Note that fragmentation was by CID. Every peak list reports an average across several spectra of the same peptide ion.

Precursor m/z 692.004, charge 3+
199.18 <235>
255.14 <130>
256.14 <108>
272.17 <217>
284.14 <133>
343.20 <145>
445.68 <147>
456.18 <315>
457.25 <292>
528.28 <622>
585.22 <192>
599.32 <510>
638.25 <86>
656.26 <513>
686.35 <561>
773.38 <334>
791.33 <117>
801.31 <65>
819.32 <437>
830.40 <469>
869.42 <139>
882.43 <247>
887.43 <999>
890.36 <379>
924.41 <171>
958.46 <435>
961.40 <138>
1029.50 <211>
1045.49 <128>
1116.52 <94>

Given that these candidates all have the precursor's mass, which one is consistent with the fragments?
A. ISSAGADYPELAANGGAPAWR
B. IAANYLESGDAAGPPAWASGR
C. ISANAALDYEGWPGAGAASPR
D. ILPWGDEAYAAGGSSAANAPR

Answer D: ILPWGDEAYAAGGSSAANAPR. Matches among the b and y ions: 0 for A, 0 for B, 4 for C and 15 for D.

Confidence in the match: firm
Ions assigned:
199.18,a2
255.14,y2-NH3
256.14,int(PW-CO)
272.17,y2
284.14,int(PW)
343.20,y3
456.18,int(PWGD)
457.25,y4
528.28,y5
585.22,int(PWGDE)
599.32,y6
656.26,int(PWGDEA)
686.35,y7
773.38,y8
830.40,y9
869.42,y10-H2O
882.43,b8
887.43,y10
924.41,y19^2
958.46,y11
1029.50,y12
1045.49,b9
1116.52,b10